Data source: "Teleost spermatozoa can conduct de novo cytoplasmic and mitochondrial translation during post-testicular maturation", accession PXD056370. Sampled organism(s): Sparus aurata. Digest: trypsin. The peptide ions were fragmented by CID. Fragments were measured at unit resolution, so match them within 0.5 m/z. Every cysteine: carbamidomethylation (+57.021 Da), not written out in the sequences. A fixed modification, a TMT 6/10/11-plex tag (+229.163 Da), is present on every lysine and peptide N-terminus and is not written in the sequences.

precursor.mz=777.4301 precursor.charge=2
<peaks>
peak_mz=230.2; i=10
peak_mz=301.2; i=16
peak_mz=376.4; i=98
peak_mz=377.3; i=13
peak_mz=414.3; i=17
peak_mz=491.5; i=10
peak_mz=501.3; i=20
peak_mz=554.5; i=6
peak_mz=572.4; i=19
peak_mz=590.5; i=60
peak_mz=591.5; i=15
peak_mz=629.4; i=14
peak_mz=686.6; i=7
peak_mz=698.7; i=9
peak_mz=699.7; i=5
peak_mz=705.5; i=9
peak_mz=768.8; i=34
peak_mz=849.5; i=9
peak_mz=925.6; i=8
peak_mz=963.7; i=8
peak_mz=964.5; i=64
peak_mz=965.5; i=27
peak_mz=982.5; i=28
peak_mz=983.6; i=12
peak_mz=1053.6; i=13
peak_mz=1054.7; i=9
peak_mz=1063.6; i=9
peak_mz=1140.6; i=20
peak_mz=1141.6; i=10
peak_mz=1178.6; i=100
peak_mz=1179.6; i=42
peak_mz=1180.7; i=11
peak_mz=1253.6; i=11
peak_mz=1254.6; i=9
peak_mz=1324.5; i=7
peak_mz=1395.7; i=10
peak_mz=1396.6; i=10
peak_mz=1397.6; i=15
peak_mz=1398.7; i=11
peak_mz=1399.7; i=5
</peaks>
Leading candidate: ALSAGGYDVDK
Estimated probability: 0.99
Alternatives: nothing close
Modifications: only the fixed ones | Chemical formula: C63[13C]8H114N14[15N]2O22 | Calculated mass: 1552.8503 Da | Precursor mass error: -3.0 ppm | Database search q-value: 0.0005 | Stretches of unproven order: none
Assigned peaks: 301.2 = b_1, 376.4 = y_1, 377.3 = y_1 M+1, 414.3 = b_2, 491.5 = y_2 or y_7^2, 501.3 = b_3, 554.5 = b_4-H2O, 572.4 = b_4, 590.5 = y_3, 591.5 = y_3 M+1, 629.4 = b_5, 686.6 = b_6, 705.5 = y_4, 768.8 = precursor-H2O^2, 849.5 = b_7, 925.6 = y_6, 964.5 = b_8, 982.5 = y_7, 983.6 = y_7 M+1, 1053.6 = y_8, 1054.7 = y_8 M+1, 1063.6 = b_9, 1140.6 = y_9, 1141.6 = y_9 M+1, 1178.6 = b_10, 1179.6 = b_10 M+1, 1253.6 = y_10, 1254.6 = y_10 M+1